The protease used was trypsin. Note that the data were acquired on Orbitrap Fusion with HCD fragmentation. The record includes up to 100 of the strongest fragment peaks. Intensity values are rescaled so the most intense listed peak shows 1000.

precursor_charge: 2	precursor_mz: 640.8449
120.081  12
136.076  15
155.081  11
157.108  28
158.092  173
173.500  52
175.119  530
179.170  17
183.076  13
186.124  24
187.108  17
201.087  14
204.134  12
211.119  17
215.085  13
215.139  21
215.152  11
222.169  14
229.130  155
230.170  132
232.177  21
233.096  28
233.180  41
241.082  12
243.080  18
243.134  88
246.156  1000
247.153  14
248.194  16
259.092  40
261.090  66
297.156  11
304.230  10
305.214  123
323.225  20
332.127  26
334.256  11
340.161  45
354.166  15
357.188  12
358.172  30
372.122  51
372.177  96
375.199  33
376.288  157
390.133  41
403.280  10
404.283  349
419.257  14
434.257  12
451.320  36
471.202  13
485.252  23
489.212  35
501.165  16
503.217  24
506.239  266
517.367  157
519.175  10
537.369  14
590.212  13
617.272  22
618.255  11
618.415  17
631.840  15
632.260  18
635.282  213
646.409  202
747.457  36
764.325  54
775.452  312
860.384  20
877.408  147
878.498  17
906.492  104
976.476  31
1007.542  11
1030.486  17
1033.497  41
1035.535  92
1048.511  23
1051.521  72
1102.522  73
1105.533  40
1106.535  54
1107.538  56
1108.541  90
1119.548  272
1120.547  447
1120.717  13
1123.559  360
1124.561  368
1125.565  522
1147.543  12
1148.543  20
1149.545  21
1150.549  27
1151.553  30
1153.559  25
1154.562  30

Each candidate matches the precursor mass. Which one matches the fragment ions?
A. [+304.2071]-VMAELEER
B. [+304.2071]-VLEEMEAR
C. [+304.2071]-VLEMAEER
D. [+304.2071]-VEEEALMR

B

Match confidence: 99%
Ion assignments: 175.119 -> y1+ +R; 246.156 -> y2+ +A; 375.199 -> y3+ +E; 506.239 -> y4+ +M; 635.282 -> y5+ +E; 764.325 -> y6+ +E; 877.408 -> y7+ +L; 404.283 -> b1+ +[+304.2071]-V; 517.367 -> b2+ +L; 646.409 -> b3+ +E; 775.452 -> b4+ +E; 906.492 -> b5+ +M; 1035.535 -> b6+ +E; 157.108 -> y1-H2O+; 158.092 -> y1-NH3+; 229.130 -> y2-NH3+; 357.188 -> y3-H2O+; 358.172 -> y3-NH3+; 489.212 -> y4-NH3+; 617.272 -> y5-H2O+; 618.255 -> y5-NH3+; 860.384 -> y7-NH3+; 376.288 -> a1+; 618.415 -> a3+; 747.457 -> a4+; 878.498 -> a5+; 1007.542 -> a6+; 631.840 -> precursor-H2O++; 183.076 -> internal EA-H2O; 201.087 -> internal EA; 215.139 -> internal LE-CO; 233.096 -> internal EM-CO; 241.082 -> internal EE-H2O; 243.080 -> internal EM-H2O; 243.134 -> internal LE; 259.092 -> internal EE; 261.090 -> internal EM; 332.127 -> internal MEA; 354.166 -> internal LEE-H2O; 372.122 -> internal EEM-H2O; 372.177 -> internal LEE; 390.133 -> internal EEM; 503.217 -> internal LEEM; 519.175 -> internal EEME; 305.214 -> whole tag